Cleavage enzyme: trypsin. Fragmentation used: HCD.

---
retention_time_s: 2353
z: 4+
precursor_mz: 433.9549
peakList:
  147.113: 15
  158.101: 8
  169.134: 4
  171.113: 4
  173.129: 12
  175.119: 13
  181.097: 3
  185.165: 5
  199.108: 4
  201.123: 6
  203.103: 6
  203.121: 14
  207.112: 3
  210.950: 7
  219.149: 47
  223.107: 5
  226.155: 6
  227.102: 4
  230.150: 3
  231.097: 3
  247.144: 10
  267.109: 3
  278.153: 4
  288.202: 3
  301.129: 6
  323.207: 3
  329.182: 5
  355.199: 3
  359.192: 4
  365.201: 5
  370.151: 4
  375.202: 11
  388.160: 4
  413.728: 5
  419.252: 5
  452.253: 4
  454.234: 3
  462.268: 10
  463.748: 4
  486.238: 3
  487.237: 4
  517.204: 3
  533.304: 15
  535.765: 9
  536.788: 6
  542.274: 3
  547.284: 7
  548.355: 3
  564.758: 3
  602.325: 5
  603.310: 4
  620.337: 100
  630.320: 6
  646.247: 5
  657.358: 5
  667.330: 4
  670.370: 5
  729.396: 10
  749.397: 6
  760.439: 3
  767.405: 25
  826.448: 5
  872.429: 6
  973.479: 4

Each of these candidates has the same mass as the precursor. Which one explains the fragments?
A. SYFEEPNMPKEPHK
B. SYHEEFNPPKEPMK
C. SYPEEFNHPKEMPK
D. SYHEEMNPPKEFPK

Option B. Matches (b and y ions) = 1 for A, 10 for B, 4 for C and 4 for D.

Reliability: 0.99
Peak labels: 147.113 y1, 223.107 a2, 278.153 y2, 365.201 y6²⁺, 370.151 b3-H2O, 375.202 y3, 388.160 b3, 413.728 y7²⁺, 486.238 y4-H2O, 517.204 b4, 535.765 y9-NH3²⁺, 646.247 b5, 729.396 y6, 826.448 y7